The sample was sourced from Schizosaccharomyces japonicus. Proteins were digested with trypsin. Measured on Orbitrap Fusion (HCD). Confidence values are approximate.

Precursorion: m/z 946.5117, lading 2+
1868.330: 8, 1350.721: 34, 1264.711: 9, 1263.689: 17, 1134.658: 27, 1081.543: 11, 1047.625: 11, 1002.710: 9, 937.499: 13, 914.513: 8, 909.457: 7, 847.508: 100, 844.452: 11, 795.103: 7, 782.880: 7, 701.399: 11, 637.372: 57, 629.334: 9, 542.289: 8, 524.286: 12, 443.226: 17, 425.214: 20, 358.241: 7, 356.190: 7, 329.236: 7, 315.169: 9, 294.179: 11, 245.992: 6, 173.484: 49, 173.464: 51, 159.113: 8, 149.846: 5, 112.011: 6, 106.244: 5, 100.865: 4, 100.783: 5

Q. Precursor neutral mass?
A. 1891.009 Da, found by subtracting 1.00728 from the m/z and multiplying the difference by 2.

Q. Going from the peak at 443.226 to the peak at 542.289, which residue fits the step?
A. The gap amounts to 99.063; the matching residue is valine (V) at residue mass 99.068.

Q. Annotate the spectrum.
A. 159.11 = a2 | 294.18 = y2 | 315.17 = b3 | 425.21 = b5-H2O | 443.23 = b5 | 524.29 = b6-H2O | 542.29 = b6 | 629.33 = b7 | 637.37 = y5 | 701.40 = int(PLPFVF) | 844.45 = y16-H2O^2 | 847.51 = y7 | 937.50 = precursor-H2O^2 | 1047.63 = y9 | 1134.66 = y10 | 1263.69 = y11 | 1350.72 = y12

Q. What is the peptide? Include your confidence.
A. SVQGAVSESTVPLPFVFK
Certainty: 0.99
Runners-up: -

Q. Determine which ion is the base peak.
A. The annotation at m/z 847.508 is y7, which stands for the last 7 residues (PLPFVFK), charge 1+.

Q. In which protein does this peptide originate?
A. 60S ribosomal protein L2 (rpl4, T0TB34), residues 12 to 29.

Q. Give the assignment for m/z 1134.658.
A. You are looking at y10 at m/z 1134.658, which corresponds to the last 10 residues (STVPLPFVFK), charge 1+.